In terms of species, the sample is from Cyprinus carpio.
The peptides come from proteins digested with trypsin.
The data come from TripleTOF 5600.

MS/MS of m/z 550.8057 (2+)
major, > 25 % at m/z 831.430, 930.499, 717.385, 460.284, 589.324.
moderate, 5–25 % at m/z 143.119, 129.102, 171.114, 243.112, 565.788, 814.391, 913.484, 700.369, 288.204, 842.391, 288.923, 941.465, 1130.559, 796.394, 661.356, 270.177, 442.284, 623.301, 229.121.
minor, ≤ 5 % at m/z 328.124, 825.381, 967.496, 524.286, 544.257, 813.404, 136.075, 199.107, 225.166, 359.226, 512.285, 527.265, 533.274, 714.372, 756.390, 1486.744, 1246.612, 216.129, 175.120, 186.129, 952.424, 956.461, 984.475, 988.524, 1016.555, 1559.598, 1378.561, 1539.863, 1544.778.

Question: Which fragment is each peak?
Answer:
- y(1) +R, 175.120
- y(2) +L, 288.204
- y(4) +TA, 460.284
- y(5) +E, 589.324
- y(6) +Q, 717.385
- y(7) +N, 831.430
- y(8) +V, 930.499
- b(2) +GI, 171.114
- b(3) +V, 270.177
- b(5) +NQ, 512.285
- b(8) +ETA, 813.404
- y(4)-H2O, 442.284
- y(6)-NH3, 700.369
- y(7)-NH3, 814.391
- y(8)-NH3, 913.484
- b(8)-NH3, 796.394
- a(2), 143.119

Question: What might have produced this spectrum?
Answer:
1. GIVNQETALR (prob. 0.99)

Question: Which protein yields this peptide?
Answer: Desmoplakin b (A0A8C2GGA6), residues 1940 to 1949 (not unique: other genes encoding it, 7).

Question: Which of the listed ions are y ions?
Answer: y1, y2, y4, y5, y6, y7 and y8.